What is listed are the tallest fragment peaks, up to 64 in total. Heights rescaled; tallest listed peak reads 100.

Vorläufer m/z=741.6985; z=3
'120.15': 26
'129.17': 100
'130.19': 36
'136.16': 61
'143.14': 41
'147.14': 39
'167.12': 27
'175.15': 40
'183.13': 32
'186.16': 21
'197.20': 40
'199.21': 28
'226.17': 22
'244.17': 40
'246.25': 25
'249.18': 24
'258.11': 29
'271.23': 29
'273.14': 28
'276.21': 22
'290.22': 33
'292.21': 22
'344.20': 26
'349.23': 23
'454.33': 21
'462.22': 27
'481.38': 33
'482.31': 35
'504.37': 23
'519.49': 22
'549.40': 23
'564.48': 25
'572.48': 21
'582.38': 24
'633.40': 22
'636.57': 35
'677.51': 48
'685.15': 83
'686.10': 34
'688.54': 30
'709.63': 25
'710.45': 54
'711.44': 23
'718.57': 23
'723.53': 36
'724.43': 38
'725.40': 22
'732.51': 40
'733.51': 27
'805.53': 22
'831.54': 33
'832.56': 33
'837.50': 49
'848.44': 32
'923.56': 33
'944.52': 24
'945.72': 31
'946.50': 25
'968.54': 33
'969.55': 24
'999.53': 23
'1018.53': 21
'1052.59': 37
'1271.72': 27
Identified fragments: 129.17 y1-H2O+ | 136.16 imm. Y | 147.14 y1+ | 175.15 y3++ | 271.23 b2+ | 349.23 y3+ | 462.22 y4+ | 481.38 b4+ | 549.40 y5+ | 564.48 b9++ | 582.38 b5+ | 677.51 y6+ or y11++ | 710.45 b6+ | 711.44 b6+ isotope | 805.53 y7+ | 968.54 y8+ | 969.55 y8+ isotope | 999.53 b8+
Hits: {"[+57.0215]-GRPLTQC[+57.0215]EQQYQQSLTTK": "70%", "something else": "30%"}
Measured neutral mass: 2222.074 Da

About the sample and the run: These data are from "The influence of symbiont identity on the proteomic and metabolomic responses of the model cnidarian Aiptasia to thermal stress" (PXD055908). The specimen is from Exaiptasia diaphana. Sample conditions: material: host tissue fraction (symbionts removed). Peptides were produced with trypsin as the protease. Instrument: Orbitrap Fusion Lumos, HCD. MS2 resolution: low (0.5 m/z tolerance).